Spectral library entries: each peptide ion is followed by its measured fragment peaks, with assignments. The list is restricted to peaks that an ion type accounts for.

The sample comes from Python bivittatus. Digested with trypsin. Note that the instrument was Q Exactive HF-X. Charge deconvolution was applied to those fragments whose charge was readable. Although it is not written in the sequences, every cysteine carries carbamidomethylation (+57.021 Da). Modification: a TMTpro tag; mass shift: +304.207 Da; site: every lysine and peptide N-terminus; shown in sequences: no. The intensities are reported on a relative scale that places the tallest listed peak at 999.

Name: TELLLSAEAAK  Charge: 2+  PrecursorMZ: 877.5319
• 305.214 229 [whole tag]
• 378.267 43 [a1]
• 406.262 257 [b1]
• 451.320 652 [y1]
• 507.311 55 [a2]
• 517.295 26 [b2-H2O]
• 522.357 398 [y2]
• 535.305 502 [b2]
• 593.395 428 [y3]
• 620.393 128 [a3]
• 648.389 732 [b3]
• 704.426 48 [y4-H2O]
• 722.437 306 [y4]
• 733.478 125 [a4]
• 761.474 999 [b4]
• 793.474 296 [y5]
• 874.558 284 [b5]
• 880.506 289 [y6]
• 943.579 51 [b6-H2O]
• 961.589 117 [b6]
• 993.591 174 [y7]
• 1014.615 196 [b7-H2O]
• 1032.627 112 [b7]
• 1106.675 208 [y8]
Match probability: 0.99